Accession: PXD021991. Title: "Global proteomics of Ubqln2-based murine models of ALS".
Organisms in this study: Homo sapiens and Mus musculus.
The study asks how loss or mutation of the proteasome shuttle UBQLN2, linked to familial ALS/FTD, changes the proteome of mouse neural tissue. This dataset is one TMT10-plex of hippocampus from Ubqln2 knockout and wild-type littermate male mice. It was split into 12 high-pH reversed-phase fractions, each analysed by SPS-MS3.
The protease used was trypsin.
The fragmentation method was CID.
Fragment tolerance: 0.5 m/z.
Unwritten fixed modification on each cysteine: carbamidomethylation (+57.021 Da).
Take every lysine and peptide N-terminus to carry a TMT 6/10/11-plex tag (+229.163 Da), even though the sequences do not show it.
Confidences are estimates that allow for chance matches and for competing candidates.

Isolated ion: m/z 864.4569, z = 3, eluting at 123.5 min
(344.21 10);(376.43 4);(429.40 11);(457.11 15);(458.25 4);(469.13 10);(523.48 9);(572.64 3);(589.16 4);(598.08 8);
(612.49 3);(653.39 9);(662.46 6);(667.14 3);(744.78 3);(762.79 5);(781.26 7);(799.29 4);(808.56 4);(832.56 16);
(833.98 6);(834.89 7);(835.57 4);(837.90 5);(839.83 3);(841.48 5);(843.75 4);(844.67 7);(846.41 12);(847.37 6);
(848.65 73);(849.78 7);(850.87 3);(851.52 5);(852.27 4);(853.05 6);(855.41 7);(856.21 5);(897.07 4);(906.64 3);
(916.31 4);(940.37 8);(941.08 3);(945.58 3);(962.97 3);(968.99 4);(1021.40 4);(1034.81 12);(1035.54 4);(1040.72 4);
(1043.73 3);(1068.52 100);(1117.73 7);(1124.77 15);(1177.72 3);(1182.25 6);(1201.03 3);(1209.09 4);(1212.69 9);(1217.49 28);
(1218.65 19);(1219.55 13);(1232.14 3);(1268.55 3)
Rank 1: NIPICLQAEEQEREEFK
Confidence: 99%
PTMs: only the fixed ones
Molecular formula: C107[13C]8H185N27[15N]2O36S
Calculated monoisotopic mass: 2590.3467 Da
Matched intensity: 38%
Cleavages seen: 10 of 16
Species: Mus musculus
Observed mass: 2590.349 Da
Peak annotations: 344.21 (b1) | 457.11 (b2) | 458.25 (b2 13C) | 469.13 (y5 2+) | 523.48 (y2) | 598.08 (y7 2+) | 653.39 (y8-H2O 2+) | 662.46 (y8 2+) | 781.26 (y4) | 940.37 (b6) | 962.97 (y13 2+) | 1034.81 (b15 2+) | 1068.52 (b7) | 1124.77 (y16 2+) | 1268.55 (b9)